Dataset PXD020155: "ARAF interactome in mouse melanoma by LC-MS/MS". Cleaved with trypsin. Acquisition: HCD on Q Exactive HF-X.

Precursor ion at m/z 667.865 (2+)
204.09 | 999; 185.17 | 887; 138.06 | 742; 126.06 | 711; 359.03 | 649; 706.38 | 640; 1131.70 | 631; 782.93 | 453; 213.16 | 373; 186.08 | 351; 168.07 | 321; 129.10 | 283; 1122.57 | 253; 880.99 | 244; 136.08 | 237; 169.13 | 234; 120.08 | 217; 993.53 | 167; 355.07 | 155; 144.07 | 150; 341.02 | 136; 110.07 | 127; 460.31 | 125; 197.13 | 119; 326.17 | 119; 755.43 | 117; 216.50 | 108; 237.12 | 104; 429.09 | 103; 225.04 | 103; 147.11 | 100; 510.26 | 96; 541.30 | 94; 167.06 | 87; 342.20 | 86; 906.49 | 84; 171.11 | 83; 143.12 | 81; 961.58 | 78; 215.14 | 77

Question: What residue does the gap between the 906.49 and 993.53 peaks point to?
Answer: The gap comes to 87.04. The residue that fits is serine (S), residue mass 87.03.

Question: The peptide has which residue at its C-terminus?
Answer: K = lysine.

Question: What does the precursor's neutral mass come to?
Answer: 1333.715 Da; that is (m/z − 1.00728) times 2.

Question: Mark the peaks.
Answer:
- 147.11: y1
- 510.26: y4
- 706.38: y6
- 906.49: y8
- 993.53: y9
- 1122.57: y10
- 213.16: b2
- 342.20: b3
- 129.10: y1-H2O
- 185.17: a2
- 326.17: int. PVE
- 136.08: imm Y

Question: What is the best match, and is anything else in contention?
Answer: VIESSIPVEYAK (99%)

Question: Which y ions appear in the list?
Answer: y1, y4, y6, y8, y9 and y10.